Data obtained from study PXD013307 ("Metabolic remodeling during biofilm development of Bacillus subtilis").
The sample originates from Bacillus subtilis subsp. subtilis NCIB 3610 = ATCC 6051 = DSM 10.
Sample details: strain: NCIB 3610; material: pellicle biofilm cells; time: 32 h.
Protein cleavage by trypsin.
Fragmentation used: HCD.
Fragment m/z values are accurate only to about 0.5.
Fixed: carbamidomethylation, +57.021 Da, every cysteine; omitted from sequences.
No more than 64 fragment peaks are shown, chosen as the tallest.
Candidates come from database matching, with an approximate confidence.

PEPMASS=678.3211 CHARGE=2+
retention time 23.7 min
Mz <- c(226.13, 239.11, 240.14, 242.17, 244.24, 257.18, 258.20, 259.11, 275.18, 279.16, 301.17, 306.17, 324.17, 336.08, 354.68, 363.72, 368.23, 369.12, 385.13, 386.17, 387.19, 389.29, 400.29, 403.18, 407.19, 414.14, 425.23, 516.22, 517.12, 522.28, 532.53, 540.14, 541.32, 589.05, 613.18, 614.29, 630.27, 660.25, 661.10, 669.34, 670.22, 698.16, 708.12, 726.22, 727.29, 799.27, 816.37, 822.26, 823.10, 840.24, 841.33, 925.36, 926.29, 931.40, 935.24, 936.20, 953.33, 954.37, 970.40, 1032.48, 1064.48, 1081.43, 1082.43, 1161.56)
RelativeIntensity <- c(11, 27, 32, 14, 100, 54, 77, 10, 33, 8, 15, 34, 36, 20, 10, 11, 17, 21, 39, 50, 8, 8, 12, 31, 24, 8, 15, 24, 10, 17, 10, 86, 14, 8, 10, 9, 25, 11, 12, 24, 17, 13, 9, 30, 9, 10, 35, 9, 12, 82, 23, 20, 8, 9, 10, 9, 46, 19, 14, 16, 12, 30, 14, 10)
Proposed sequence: HGETDWNLQQK
Match probability: 99%
Other candidates: -
PTMs: none
Formula: C58H86N18O20
Calculated monoisotopic mass: 1354.6266 Da
Precursor error: +0.8 ppm
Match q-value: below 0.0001
Protein match: Uncharacterized phosphatase PhoE (phoE, O07617)
Taxon: Bacillus subtilis
Stretches of unproven order: H1-G2, Q10-K11
Ion assignments: y(2) +QK = 275.18 | y(3) +Q = 403.18 | y(4) +L = 516.22 | y(5) +N = 630.27 | y(6) +W = 816.37 | y(7) +D = 931.40 | y(8) +T = 1032.48 | y(9) +E = 1161.56 | b(3) +HGE = 324.17 | b(4) +T = 425.23 | b(5) +D = 540.14 | b(6) +W = 726.22 | b(6)^2+ = 363.72 | b(7) +N = 840.24 | b(8) +L = 953.33 | b(9) +Q = 1081.43 | y(2)-H2O = 257.18 | y(3)-H2O = 385.13 | y(3)-NH3 = 386.17 | b(4)-H2O = 407.19 | b(7)-H2O = 822.26 | b(9)-NH3 = 1064.48 | a(8) = 925.36 | parent-H2O^2+ = 669.34 | y(3)-NH3 iso1 = 387.19 | y(4) iso1 = 517.12 | b(5) iso1 = 541.32 | b(6) iso1 = 727.29 | b(7) iso1 = 841.33 | b(8) iso1 = 954.37 | b(9) iso1 = 1082.43